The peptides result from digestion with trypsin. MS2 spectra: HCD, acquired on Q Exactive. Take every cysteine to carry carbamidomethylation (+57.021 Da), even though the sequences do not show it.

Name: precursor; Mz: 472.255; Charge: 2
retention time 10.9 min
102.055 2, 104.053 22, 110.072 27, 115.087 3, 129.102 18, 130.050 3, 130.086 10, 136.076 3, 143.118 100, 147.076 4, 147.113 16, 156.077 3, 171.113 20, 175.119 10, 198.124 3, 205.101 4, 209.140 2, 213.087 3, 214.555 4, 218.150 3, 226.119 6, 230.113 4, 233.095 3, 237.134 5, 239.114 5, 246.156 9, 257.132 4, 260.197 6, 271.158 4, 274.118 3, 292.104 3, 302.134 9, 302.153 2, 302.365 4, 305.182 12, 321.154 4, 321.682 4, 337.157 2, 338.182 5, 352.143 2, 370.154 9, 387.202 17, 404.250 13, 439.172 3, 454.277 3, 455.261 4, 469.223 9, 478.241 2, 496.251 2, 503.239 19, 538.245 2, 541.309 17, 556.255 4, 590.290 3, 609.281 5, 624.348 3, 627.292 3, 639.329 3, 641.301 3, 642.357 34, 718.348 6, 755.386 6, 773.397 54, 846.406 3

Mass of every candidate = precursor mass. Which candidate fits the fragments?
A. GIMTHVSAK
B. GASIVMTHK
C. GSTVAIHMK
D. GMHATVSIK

A, peptide GIMTHVSAK.

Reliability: 99%
Peak assignments:
* 104.053 = immonium M
* 110.072 = immonium H
* 129.102 = y1-18
* 130.086 = y1-17
* 143.118 = a2
* 147.113 = y1
* 171.113 = b2
* 205.101 = internal MT-28
* 209.140 = internal HV-28
* 218.150 = y2
* 233.095 = internal MT
* 237.134 = internal HV
* 239.114 = internal TH
* 271.158 = y5(2+)
* 302.153 = b3
* 305.182 = y3
* 321.682 = y6(2+)
* 338.182 = internal THV
* 352.143 = internal MTH-18
* 370.154 = internal MTH
* 387.202 = y7(2+)
* 404.250 = y4
* 469.223 = internal MTHV
* 541.309 = y5
* 624.348 = y6-18
* 639.329 = b6
* 642.357 = y6
* 755.386 = y7-18
* 773.397 = y7